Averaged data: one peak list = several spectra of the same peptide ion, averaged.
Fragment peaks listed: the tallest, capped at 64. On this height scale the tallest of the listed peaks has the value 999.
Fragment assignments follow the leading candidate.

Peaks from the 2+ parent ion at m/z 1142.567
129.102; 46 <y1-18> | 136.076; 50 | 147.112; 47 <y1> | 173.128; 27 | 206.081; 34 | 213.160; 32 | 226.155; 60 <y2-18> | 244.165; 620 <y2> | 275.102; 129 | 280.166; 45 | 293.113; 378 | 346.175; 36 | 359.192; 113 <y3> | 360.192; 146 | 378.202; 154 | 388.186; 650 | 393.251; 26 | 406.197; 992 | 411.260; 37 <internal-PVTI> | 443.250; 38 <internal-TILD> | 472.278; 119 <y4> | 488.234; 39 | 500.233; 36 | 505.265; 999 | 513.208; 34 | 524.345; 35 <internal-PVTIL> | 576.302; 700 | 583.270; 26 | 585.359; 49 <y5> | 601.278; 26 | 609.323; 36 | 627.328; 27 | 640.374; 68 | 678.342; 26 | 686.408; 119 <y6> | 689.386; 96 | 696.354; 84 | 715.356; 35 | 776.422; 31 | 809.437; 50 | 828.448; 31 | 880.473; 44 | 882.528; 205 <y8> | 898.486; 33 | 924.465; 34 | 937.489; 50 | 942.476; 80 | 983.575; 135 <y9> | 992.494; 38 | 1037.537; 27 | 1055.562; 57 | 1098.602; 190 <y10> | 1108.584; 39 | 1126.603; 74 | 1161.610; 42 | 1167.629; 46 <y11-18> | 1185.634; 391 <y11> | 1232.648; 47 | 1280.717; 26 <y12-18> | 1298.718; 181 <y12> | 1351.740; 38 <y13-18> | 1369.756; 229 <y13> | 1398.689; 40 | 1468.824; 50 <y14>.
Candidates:
- M[Oxidation]AM[Oxidation]CFSLVALSDTPVTILDPK - 0.99
PTMs: oxidation on M1 and oxidation on M3
Elemental formula: C100H166N22O32S3
Monoisotopic mass: 2283.1201 Da
Intensity explained: 33%
Residues the ladder does not order: M1-L7, P14-V15

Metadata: The sample material stems from Escherichia coli. Acquired with HCD fragmentation.